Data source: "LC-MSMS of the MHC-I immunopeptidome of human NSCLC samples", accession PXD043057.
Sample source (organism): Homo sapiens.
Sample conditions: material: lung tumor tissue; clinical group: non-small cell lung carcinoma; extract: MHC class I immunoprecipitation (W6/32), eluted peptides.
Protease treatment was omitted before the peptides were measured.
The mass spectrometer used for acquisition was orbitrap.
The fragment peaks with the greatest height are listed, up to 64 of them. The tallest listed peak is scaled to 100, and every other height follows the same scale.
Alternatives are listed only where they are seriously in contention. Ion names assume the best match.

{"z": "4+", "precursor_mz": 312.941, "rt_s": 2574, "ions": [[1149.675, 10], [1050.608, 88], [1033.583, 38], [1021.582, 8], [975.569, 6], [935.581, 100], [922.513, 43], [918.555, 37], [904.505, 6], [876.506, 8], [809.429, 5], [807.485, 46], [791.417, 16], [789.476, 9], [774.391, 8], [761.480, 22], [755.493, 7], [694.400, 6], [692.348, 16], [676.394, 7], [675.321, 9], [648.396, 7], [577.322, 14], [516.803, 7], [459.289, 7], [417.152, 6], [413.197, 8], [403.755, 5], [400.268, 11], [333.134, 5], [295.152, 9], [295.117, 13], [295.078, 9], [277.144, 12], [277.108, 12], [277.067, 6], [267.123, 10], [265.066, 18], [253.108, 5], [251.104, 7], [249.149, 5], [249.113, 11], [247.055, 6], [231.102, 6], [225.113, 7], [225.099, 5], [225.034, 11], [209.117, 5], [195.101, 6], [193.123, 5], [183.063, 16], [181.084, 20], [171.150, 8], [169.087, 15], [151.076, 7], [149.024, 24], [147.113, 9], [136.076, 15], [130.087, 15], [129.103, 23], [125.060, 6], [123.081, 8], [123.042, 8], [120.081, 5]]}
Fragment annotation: 147.11 = y1+ +K, 935.58 = y7+, 1050.61 = y8+ +D, 1149.68 = y9+ +V, 129.10 = y1-H2O+, 130.09 = y1-NH3+, 755.49 = y6-NH3+, 918.56 = y7-NH3+, 459.29 = y7-H2O++, 1033.58 = y8-NH3+, 516.80 = y8-H2O++, 171.15 = a2+, 577.32 = internal-YRTR, 136.08 = immonium Y
Sequence: VVDYRTRVLK
Reliability: good
Molecular formula: C56H97N17O15 | Calculated mass: 1247.7350 Da | Intensity explained: 41% | Bond coverage: 4 of 9 | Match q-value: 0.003 | Protein match: Astrocytic phosphoprotein PEA-15 (PEA15, Q15121) | Order taken from the database: Y4-L9